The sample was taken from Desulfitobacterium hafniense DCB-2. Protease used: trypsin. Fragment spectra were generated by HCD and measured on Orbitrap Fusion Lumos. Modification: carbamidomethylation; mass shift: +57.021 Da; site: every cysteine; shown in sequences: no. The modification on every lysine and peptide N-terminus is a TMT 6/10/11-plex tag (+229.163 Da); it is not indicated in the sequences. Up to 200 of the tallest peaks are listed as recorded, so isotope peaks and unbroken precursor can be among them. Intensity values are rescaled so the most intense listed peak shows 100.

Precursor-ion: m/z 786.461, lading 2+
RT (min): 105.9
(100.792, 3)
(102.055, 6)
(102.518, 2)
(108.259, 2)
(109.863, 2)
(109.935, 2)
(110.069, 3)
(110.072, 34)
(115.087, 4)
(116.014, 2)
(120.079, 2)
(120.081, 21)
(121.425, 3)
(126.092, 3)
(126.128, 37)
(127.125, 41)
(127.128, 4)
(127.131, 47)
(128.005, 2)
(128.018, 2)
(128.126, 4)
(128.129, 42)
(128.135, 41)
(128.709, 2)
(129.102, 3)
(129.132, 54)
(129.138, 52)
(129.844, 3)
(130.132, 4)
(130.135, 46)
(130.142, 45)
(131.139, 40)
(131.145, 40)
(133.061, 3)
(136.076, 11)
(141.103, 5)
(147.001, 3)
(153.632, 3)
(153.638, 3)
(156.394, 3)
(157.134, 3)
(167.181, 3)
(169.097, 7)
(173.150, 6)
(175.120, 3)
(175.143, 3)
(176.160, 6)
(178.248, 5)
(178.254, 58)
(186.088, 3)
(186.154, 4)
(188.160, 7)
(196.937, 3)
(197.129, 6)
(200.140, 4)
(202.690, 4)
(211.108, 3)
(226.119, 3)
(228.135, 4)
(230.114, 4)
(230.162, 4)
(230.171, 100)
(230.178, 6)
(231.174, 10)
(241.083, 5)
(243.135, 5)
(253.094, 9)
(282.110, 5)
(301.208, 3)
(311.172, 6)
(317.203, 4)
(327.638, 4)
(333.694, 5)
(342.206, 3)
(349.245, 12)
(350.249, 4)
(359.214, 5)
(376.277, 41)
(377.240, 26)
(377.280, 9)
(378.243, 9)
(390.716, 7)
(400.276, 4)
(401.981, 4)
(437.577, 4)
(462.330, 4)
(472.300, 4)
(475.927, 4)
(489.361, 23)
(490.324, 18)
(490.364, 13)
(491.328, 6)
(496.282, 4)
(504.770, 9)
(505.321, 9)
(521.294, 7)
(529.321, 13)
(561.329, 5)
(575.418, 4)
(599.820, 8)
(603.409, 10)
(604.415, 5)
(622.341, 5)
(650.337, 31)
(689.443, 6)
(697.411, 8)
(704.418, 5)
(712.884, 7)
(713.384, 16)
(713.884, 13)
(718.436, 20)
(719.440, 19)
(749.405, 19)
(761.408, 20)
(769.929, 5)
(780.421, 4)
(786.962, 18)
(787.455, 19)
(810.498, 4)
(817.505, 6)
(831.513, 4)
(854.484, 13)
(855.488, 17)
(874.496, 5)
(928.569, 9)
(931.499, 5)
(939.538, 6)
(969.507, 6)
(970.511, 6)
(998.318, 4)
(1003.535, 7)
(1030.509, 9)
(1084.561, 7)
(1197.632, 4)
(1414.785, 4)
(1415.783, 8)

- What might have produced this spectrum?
  FLLDSYDIK
Probability: 0.95
Lower-ranked matches: none

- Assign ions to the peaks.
  376.28 = y1 +K, 489.36 = y2 +I, 854.48 = y5 +SYD, 969.51 = y6 +D, 377.24 = b1 +F, 490.32 = b2 +L, 603.41 = b3 +L, 718.44 = b4 +D, 349.25 = a1, 462.33 = a2, 575.42 = a3, 342.21 = internal LLD, 120.08 = Imm-F, 136.08 = Imm-Y, 230.17 = tag ion, 126.13 = reporter ion, 127.13 = reporter ion, 127.13 = reporter ion, 127.13 = reporter ion, 128.13 = reporter ion, 128.13 = reporter ion, 128.14 = reporter ion, 129.13 = reporter ion, 129.14 = reporter ion, 130.13 = reporter ion, 130.14 = reporter ion, 130.14 = reporter ion, 131.14 = reporter ion, 131.15 = reporter ion, 231.17 = tag ion isotope, 350.25 = a1 isotope, 377.28 = y1 isotope, 378.24 = b1 isotope, 490.36 = y2 isotope, 491.33 = b2 isotope, 604.42 = b3 isotope, 970.51 = y6 isotope

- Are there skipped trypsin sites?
  Missed cleavages: none.

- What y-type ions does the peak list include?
  y1, y2, y5 and y6.

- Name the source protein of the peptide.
  Ni/Fe-hydrogenase, b-type cytochrome subunit (Dhaf_2741, B8FWF5), residues 77 to 85.

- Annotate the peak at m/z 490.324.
  mz=490.324; ion=b2; description=the first 2 residues (FL), charge 1+